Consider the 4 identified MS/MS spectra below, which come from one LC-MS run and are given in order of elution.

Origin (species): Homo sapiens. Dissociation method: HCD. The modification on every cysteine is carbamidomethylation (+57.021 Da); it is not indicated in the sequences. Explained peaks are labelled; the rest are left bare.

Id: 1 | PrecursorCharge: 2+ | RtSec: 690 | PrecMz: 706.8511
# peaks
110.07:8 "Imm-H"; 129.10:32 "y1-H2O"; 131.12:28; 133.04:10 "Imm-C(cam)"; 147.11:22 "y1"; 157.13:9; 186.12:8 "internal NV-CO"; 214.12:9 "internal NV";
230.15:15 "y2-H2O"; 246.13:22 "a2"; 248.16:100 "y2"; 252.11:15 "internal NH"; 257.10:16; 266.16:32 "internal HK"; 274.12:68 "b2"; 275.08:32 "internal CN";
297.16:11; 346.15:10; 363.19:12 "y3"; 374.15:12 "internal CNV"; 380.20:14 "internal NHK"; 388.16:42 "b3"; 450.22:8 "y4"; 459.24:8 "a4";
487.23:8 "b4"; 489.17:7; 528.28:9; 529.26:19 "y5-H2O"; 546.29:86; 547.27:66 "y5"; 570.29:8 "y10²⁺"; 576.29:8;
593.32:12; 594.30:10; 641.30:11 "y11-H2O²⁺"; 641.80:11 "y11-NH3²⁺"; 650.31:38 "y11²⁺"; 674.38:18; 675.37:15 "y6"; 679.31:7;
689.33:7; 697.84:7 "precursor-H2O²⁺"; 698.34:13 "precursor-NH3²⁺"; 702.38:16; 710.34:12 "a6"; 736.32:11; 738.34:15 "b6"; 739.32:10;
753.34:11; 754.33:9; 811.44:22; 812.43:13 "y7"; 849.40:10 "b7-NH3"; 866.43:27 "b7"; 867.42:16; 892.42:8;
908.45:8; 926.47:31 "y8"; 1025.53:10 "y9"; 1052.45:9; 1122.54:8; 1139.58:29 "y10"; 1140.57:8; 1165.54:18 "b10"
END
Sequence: ICNVNHKPSN[+0.9840]TK
Est. probability: 0.99
Mods: deamidation on N10

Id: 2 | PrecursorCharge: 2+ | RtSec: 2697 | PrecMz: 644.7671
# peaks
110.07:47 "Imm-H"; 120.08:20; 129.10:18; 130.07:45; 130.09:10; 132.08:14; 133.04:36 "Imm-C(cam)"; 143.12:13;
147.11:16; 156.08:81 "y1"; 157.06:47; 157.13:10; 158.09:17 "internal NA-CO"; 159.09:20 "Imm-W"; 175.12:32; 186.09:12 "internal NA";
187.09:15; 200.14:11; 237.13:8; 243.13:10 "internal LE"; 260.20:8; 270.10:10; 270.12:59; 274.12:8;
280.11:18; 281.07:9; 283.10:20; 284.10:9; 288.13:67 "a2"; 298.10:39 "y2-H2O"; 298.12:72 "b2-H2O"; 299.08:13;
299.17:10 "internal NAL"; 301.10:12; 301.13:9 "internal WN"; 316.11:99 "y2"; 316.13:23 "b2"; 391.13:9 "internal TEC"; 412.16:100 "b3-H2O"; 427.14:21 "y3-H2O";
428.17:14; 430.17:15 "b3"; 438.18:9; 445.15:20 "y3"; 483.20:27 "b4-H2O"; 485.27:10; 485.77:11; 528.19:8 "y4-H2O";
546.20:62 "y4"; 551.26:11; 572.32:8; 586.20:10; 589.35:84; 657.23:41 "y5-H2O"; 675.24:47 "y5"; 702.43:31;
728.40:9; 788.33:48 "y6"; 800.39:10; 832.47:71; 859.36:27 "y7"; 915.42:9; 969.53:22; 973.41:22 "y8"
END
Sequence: EWNALETECH
Est. probability: 0.99
Mods: only the fixed ones; Protein match: Sarcolemmal membrane-associated protein (SLMAP, Q14BN4)

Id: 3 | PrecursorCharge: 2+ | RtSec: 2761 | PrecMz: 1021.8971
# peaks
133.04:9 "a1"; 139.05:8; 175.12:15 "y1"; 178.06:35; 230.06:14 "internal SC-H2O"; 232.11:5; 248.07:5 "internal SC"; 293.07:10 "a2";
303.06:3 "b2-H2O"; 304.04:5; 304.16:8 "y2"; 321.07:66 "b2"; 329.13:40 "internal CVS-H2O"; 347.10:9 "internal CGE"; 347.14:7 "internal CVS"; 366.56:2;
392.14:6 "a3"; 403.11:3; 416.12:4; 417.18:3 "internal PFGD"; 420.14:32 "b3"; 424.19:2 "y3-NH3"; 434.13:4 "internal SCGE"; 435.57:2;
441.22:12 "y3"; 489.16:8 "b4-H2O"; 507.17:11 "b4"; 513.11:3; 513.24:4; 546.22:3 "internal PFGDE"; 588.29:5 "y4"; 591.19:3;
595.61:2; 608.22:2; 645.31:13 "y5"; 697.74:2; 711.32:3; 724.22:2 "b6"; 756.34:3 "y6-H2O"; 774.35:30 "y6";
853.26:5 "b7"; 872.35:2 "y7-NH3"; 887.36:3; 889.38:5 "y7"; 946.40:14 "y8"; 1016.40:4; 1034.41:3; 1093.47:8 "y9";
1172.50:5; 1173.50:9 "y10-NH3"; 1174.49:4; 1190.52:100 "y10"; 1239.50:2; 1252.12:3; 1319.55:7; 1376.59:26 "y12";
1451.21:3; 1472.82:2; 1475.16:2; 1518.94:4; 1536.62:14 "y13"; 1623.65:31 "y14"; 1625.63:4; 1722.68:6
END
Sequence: CCVSCGEPFGDEGFHER
Est. probability: 0.99
Mods: only the fixed ones; Protein match: Transforming growth factor beta-1-induced transcript 1 protein (TGFB1I1, O43294)

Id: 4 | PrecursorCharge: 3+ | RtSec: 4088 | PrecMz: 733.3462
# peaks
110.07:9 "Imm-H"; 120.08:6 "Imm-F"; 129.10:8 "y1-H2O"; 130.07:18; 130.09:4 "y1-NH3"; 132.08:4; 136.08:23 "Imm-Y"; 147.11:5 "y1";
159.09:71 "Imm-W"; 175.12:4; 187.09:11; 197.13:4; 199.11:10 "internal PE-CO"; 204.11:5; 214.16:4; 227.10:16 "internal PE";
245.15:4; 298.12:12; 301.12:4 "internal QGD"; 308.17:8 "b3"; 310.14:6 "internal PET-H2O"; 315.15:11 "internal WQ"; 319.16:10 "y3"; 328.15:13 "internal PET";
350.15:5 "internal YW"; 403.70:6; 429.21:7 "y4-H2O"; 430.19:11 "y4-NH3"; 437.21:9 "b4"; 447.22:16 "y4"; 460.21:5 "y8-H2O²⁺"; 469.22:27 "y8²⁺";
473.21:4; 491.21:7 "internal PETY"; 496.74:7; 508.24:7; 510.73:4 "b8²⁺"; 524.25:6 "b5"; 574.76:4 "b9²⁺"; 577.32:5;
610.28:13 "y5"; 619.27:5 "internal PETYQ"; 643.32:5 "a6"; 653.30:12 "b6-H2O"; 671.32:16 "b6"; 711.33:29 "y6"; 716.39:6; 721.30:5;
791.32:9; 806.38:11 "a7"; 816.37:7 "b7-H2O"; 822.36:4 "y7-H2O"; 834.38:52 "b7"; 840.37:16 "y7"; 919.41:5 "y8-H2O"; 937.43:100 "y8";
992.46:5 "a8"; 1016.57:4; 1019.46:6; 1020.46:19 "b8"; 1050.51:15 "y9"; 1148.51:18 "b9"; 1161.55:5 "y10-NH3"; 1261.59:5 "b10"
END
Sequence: LGHESFYWQLPETYQGDK
Est. probability: 0.99
Mods: none; Protein match: Basement membrane-specific heparan sulfate proteoglycan core protein (HSPG2, P98160)